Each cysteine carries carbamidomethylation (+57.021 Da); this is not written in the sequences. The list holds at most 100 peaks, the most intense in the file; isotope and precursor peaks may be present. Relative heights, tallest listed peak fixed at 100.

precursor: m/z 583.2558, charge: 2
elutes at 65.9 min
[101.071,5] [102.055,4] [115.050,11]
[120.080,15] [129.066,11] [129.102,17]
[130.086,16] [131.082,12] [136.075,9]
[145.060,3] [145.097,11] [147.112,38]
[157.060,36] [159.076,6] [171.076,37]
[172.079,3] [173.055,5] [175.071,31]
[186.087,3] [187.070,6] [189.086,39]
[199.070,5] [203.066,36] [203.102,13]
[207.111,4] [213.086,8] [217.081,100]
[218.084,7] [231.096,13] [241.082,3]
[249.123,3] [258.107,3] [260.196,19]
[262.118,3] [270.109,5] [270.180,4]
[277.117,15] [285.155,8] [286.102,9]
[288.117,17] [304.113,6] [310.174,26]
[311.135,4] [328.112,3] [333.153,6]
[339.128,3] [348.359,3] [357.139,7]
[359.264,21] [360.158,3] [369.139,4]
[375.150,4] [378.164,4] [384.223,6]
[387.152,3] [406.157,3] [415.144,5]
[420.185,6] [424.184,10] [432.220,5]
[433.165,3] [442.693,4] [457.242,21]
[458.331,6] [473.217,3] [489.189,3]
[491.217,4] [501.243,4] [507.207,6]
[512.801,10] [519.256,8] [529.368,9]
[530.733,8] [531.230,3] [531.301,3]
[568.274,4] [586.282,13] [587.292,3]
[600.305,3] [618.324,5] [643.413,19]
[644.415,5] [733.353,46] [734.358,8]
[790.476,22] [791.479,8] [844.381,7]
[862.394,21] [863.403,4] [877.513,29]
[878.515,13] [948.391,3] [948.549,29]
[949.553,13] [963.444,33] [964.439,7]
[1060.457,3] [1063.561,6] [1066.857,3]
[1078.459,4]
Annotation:
mz,ion
733.353,y5
147.112,y1
203.066,b2
963.444,y7
175.071,a2
310.174,y2
862.394,y6
457.242,y3
129.102,y1-H2O
130.086,y1-NH3
120.080,imm F
586.282,y4
424.184,int. FEF
286.102,b3-H2O
136.075,imm Y
530.733,y8-H2O 2+
734.358,y5 M+1
844.381,y6-H2O
964.439,y7 M+1
304.113,b3
507.207,int. TEFE
415.144,b4-H2O
378.164,int. TEF
1078.459,y8
863.403,y6 M+1
102.055,imm E
568.274,y4-H2O
406.157,int. EFE
473.217,y7-H2O 2+
1060.457,y8-H2O
531.230,y8-H2O 2+ M+1
Top candidate: SDTEFEFYK
Posterior probability: 0.99
Other candidates: none in contention
Modified residues: none
Elemental formula: C54H72N10O19
Calculated mass: 1164.4975 Da
Cleavages seen: 8 of 8
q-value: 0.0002
From protein: 26S proteasome regulatory subunit 6B homolog (AXG93_3310s1180, A0A176W110)
Protein's organism: Marchantia polymorpha
Precursor neutral mass: 1164.497 Da
Probably mixed in: TDASFNAVVLK/2 at m/z 582.82, with b2 217.081, y2 260.196, b3 288.117, y3 359.264, b4 375.150, y4 458.331, y5 529.368, y6 643.413, y7 790.476, y8 877.513, y9 948.549

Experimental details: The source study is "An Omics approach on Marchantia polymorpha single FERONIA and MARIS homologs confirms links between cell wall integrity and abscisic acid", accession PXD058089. The sample was obtained from Marchantia polymorpha. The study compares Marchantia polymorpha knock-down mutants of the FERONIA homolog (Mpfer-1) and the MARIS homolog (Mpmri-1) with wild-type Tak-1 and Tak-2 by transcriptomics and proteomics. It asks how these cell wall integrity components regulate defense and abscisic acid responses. The sample: run type: fraction series; material: thallus with rhizoids; pooled conditions: Tak-1, Tak-2, Mpfer-1, Mpmri-1; extract: strong cation exchange fractionation; fraction: SCX fraction 5. The digesting enzyme was trypsin. The instrument in this experiment was Q Exactive Plus; ions were fragmented by HCD.